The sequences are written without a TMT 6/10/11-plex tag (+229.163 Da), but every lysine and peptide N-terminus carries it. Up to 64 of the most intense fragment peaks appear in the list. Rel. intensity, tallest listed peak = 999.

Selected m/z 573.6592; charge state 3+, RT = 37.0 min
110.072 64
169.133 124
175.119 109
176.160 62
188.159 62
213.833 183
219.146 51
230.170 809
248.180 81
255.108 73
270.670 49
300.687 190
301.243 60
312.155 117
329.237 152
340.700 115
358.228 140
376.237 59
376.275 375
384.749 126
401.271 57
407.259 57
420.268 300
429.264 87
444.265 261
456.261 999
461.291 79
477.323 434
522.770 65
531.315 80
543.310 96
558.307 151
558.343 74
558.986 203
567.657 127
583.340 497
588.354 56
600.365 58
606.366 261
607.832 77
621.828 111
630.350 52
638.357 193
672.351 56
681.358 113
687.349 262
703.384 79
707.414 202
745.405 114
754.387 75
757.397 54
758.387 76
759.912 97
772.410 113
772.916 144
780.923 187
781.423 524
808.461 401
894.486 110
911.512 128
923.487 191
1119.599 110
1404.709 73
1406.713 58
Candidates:
1. VDRPVDTTETK: 99%
PTMs: only the fixed ones
Molecular formula: C68[13C]8H129N17[15N]2O25
Theoretical neutral mass: 1717.9616 Da
Precursor mass error: -3.4 ppm
Intensity explained: 57%
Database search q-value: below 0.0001
Source protein: Titin (TTN, A0A5F5PKC5)
Protein positions: 1823-1833
Precursor neutral mass: 1717.956 Da
Order not shown by the fragments: P4-V5
Identified fragments: whole tag (230.170); b3++ (300.687); a1 (301.243); internal PVD (312.155); b1 (329.237); b4-NH3++ (340.700); y1 (376.275); b2 (444.265); b6++ (456.261); y2 (477.323); precursor-H2O+++ (567.657); b3-NH3 (583.340); y3-H2O (588.354); b3 (600.365); y3 (606.366); b9++ (621.828); y9++ (638.357); b10++ (672.351); y4 (707.414); y5 (808.461); b6-NH3 (894.486); b6 (911.512); y6 (923.487); y8 (1119.599)

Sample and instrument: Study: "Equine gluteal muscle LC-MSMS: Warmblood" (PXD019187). Sample: Equus caballus. Recorded for this sample: strain: Warmblood; material: gluteus medius muscle; mixed groups: myofibrillar myopathy and control horses in one TMT10 set; extract: RIPA buffer protein extract, tryptic peptides. Protease used: trypsin. MS/MS acquired on Q Exactive HF.